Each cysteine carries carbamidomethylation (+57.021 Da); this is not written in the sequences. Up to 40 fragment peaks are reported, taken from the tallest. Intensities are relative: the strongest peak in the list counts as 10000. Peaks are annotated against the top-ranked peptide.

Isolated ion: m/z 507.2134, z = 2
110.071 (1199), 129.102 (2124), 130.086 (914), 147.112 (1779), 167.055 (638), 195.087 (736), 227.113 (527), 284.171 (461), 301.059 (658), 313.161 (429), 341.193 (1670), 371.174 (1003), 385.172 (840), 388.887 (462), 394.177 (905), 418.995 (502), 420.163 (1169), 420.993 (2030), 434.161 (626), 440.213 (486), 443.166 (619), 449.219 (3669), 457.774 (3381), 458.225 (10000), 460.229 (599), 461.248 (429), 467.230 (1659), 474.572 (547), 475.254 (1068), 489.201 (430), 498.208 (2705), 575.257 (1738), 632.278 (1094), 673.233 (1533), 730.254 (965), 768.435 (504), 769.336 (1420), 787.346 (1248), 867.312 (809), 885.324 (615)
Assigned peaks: no ion series assigned
Possible identities: not identified
Precursor neutral mass: 1012.412 Da

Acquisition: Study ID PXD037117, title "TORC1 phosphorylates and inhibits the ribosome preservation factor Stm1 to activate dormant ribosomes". Species listed for the study: Saccharomyces cerevisiae and Homo sapiens. The instrument used was Orbitrap Fusion Lumos.